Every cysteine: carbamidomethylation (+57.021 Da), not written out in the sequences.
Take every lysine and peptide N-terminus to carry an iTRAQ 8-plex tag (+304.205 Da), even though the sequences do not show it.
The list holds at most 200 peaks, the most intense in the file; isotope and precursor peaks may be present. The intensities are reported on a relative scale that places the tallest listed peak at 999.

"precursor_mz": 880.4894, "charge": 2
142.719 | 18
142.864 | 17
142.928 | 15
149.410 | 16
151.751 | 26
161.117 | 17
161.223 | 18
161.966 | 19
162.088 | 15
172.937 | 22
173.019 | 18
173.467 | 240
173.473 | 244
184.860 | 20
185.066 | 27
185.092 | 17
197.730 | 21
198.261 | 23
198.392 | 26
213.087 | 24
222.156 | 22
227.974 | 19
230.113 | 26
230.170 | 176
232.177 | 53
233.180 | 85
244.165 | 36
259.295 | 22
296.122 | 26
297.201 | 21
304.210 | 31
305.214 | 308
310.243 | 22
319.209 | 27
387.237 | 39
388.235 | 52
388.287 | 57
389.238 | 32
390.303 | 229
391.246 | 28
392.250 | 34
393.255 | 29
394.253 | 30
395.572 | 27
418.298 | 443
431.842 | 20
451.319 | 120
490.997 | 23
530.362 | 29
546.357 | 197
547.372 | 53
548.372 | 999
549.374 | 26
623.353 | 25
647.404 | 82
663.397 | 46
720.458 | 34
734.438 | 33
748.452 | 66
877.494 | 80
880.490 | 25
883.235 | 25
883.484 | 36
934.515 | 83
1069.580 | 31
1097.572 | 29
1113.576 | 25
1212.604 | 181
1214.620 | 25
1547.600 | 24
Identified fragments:
| m/z | ion |
|---|---|
| 185.09 | internal DP-CO |
| 213.09 | internal DP |
| 230.11 | internal QT |
| 305.21 | tag ion |
| 390.30 | a1 |
| 418.30 | b1 |
| 451.32 | y1 |
| 530.36 | y2-H2O |
| 546.36 | b2 |
| 548.37 | y2 |
| 549.37 | y2 isotope |
| 647.40 | b3 |
| 663.40 | y3 |
| 720.46 | a4 |
| 748.45 | b4 |
| 877.49 | b5 |
| 880.49 | parent++ |
| 883.48 | y5 |
| 934.52 | b6 |
| 1069.58 | a7 |
| 1097.57 | b7 |
| 1113.58 | y7 |
| 1212.60 | b8 |
| 1214.62 | y8 |
Top candidate: IQTTEGYDPK
Confidence: firm, 99%
Other candidates: none
Chemical formula: C64[13C]14H126N18[15N]2O25; Calculated mass: 1758.9613 Da; Mass error: +1.7 ppm; Intensity explained: 63%; Bond coverage: 9 of 9; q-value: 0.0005; Neutral mass: 1758.964 Da

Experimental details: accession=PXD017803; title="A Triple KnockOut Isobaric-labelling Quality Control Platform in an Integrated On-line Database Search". The sample derives from Saccharomyces cerevisiae. Protein cleavage by trypsin. The method of fragmentation was HCD.